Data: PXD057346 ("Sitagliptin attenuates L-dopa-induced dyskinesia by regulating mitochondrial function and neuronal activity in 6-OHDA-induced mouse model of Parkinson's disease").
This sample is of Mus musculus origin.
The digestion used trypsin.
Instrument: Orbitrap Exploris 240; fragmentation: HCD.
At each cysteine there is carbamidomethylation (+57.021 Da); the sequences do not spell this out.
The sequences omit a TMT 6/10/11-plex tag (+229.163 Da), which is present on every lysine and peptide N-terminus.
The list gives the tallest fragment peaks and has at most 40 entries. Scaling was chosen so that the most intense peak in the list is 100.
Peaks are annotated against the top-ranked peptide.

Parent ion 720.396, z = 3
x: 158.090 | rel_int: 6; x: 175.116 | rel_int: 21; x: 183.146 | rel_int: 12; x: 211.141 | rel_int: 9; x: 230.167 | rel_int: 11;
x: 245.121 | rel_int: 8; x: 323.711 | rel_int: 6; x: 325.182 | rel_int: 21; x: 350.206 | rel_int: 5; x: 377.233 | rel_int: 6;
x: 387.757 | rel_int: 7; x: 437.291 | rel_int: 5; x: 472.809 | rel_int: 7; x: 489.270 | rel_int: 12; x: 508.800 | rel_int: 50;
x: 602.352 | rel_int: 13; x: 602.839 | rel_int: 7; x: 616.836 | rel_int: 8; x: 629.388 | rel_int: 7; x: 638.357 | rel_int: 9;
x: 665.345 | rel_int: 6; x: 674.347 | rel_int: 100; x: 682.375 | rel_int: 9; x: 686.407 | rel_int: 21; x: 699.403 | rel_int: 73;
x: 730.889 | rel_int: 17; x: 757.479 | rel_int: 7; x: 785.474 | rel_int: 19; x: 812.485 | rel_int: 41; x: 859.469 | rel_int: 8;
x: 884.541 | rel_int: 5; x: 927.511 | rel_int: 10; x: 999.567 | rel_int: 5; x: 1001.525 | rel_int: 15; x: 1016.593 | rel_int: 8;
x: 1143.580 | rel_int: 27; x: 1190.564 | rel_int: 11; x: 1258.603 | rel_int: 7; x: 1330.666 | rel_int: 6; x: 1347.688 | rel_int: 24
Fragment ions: {"158.090": "y1-NH3", "175.116": "y1", "183.146": "internal IP-CO", "211.141": "internal IP", "230.167": "intact tag", "245.121": "y2-NH3", "323.711": "b3++", "325.182": "internal PLN", "350.206": "y6++", "377.233": "b1", "489.270": "y4", "508.800": "b7++", "602.352": "y5", "616.836": "b9++", "629.388": "b3-NH3", "665.345": "b10-H2O++", "674.347": "b10++", "682.375": "y6-NH3", "686.407": "b4-NH3", "699.403": "y6", "730.889": "b11++", "785.474": "b5-NH3", "812.485": "y7", "884.541": "b6-NH3", "927.511": "y8", "999.567": "b7-NH3", "1016.593": "b7", "1143.580": "y10", "1258.603": "y11", "1330.666": "b10-NH3", "1347.688": "b10"}
Candidate: FIRGVVDSEDIPLNLSR (prob. 50%); alternatively FIRGVVDSEDLPLNISR (prob. 50%)
Observed mass: 2158.166 Da